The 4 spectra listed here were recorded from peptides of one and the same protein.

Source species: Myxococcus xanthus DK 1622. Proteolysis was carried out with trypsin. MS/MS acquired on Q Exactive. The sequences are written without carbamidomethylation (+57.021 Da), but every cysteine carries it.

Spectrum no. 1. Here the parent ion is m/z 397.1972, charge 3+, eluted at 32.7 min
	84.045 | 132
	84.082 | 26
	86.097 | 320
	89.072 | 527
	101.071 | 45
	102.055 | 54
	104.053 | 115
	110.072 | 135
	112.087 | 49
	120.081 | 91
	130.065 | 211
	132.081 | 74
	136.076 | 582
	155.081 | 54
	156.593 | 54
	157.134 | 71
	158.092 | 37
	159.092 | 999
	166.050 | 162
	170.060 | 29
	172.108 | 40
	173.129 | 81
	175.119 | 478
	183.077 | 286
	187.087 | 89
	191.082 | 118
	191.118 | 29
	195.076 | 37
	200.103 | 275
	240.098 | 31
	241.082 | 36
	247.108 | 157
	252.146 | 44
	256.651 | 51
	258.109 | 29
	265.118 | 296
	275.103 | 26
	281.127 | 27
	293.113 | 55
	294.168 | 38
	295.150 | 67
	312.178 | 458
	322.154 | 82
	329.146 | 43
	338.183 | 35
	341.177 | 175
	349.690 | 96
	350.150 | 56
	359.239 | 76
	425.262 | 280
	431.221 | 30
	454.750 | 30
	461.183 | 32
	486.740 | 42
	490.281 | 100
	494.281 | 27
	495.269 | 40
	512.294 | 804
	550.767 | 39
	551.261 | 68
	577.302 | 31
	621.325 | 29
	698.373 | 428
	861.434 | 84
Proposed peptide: AQEYWSIHR
Conf.: 99%
Peak assignments: y1 175.119 | y2 312.178 | y2^2 156.593 | y3 425.262 | y4 512.294 | y4^2 256.651 | y5 698.373 | y5^2 349.690 | y6 861.434 | y6^2 431.221 | b2 200.103 | b3 329.146 | y1-NH3 158.092 | y2-H2O 294.168 | y2-NH3 295.150 | y4-H2O 494.281 | y4-NH3 495.269 | y5-NH3^2 341.177 | y7-H2O^2 486.740 | y8-H2O^2 550.767 | y8-NH3^2 551.261 | b2-NH3 183.077 | a2 172.108 | int. QE-H2O 240.098 | int. QE 258.109 | int. EY-CO 265.118 | int. EY-H2O 275.103 | int. EY 293.113 | int. YW-CO 322.154 | int. SIH 338.183 | int. YW 350.150 | imm. E-H2O 84.045 | imm. L/I 86.097 | imm. Q 101.071 | imm. E 102.055 | imm. H 110.072 | imm. R-NH3 112.087 | imm. Y 136.076 | imm. W 159.092

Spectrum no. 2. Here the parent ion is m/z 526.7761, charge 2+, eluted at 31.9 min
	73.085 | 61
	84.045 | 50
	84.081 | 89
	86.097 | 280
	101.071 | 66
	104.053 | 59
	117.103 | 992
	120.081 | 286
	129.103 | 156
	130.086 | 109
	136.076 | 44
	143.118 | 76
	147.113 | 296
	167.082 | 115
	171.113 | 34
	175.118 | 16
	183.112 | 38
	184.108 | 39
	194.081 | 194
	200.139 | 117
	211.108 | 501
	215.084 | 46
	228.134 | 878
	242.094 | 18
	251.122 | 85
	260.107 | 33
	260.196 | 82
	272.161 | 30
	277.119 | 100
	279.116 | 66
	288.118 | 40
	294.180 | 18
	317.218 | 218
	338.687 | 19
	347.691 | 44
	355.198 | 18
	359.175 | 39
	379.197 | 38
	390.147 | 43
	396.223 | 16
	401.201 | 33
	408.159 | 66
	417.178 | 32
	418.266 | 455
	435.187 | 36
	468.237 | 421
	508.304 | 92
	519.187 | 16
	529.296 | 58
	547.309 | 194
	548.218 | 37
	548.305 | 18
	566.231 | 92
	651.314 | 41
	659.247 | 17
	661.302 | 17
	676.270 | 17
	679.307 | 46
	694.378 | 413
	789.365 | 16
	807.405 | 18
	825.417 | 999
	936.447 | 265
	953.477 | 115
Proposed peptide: VQMFETGIK
Conf.: 99%
Peak assignments: y1 147.113 | y2 260.196 | y3 317.218 | y4 418.266 | y5 547.309 | y6 694.378 | y6^2 347.691 | y7 825.417 | y8 953.477 | b2 228.134 | b3 359.175 | y1-H2O 129.103 | y1-NH3 130.086 | y5-H2O 529.296 | y6-H2O^2 338.687 | y7-H2O 807.405 | y8-NH3 936.447 | y8-H2O^2 468.237 | b2-NH3 211.108 | a2 200.139 | int. GI-CO 143.118 | int. GI 171.113 | int. MF-CO 251.122 | int. QM 260.107 | int. TGI 272.161 | int. FE 277.119 | int. MF 279.116 | int. ETG 288.118 | int. MFE-H2O 390.147 | int. ETGI 401.201 | int. MFE 408.159 | int. FETG 435.187 | imm. E-H2O 84.045 | imm. K-NH3 84.081 | imm. L/I 86.097 | imm. Q 101.071 | imm. M 104.053 | imm. F 120.081

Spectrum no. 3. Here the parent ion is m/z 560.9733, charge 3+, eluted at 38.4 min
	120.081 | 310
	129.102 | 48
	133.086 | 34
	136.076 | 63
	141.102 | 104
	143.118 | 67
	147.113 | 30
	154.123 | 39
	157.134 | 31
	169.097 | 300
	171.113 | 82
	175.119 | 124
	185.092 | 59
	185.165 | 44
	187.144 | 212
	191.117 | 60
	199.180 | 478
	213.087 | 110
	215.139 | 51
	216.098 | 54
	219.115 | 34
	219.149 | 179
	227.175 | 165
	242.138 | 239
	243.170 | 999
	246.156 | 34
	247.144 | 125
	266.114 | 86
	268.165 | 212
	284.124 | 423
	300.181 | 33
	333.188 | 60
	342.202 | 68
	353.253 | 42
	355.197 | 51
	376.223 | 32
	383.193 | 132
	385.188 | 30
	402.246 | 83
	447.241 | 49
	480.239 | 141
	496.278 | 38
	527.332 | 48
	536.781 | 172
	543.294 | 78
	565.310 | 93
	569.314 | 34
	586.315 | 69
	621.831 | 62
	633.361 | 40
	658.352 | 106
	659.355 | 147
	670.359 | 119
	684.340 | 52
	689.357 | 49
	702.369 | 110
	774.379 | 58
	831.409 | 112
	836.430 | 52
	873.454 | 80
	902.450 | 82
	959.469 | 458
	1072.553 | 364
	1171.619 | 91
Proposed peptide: ILDPAVIGAEHYGVAR
Conf.: 99%
Peak assignments: y1 175.119 | y2 246.156 | y4 402.246 | y5 565.310 | y6 702.369 | y7 831.409 | y8 902.450 | y9 959.469 | y9^2 480.239 | y10 1072.553 | y10^2 536.781 | y11 1171.619 | y11^2 586.315 | y12^2 621.831 | y13^2 670.359 | y13^3 447.241 | b2 227.175 | b3 342.202 | a2 199.180 | int. PAV 268.165 | int. DPA 284.124 | int. DPAV 383.193 | imm. Y 136.076

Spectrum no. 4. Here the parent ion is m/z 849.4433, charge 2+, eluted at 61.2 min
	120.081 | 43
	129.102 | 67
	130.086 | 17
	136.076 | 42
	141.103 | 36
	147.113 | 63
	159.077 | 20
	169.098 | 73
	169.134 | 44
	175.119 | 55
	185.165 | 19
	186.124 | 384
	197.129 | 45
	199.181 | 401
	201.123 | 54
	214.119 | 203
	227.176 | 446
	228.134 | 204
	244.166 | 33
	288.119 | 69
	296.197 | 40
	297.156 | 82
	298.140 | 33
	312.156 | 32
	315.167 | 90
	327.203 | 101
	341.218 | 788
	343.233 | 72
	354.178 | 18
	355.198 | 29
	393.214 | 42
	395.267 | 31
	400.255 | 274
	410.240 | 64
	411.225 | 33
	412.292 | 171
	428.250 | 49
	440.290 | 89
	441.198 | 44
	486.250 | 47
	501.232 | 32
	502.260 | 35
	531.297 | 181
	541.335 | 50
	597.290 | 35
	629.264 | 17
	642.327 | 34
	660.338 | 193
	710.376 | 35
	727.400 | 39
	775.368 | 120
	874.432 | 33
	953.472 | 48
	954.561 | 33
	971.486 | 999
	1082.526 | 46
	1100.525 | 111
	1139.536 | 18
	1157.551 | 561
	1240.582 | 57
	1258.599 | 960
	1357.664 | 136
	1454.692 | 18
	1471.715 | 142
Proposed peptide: ILNVTGEPVDEMGPVK
Conf.: 99%
Peak assignments: y1 147.113 | y3 343.233 | y4 400.255 | y5 531.297 | y6 660.338 | y7 775.368 | y8 874.432 | y9 971.486 | y9^2 486.250 | y10 1100.525 | y11 1157.551 | y12 1258.599 | y13 1357.664 | y14 1471.715 | b2 227.176 | b3 341.218 | b4 440.290 | b5 541.335 | b7 727.400 | y1-H2O 129.102 | y1-NH3 130.086 | y6-H2O 642.327 | y9-H2O 953.472 | y10-H2O 1082.526 | y11-H2O 1139.536 | y12-H2O 1240.582 | y14-NH3 1454.692 | b7-NH3 710.376 | a2 199.181 | a4 412.292 | int. TG 159.077 | int. PV-CO 169.134 | int. NV-CO 186.124 | int. PV 197.129 | int. VT 201.123 | int. NV 214.119 | int. LN 228.134 | int. TGE 288.119 | int. NVT-H2O 297.156 | int. PVD 312.156 | int. NVT 315.167 | int. LNV 327.203 | int. LNVT 428.250 | int. EPVD 441.198 | int. PVDEMG 629.264

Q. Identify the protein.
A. ATP synthase subunit beta (atpD, Q1CX36).

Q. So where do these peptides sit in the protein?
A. ILNVTGEPVDEMGPVK (98-113), AQEYWSIHR (114-122), VQMFETGIK (134-142), ILDPAVIGAEHYGVAR (362-377).

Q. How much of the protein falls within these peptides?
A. 10%, that is 50 of 481 residues.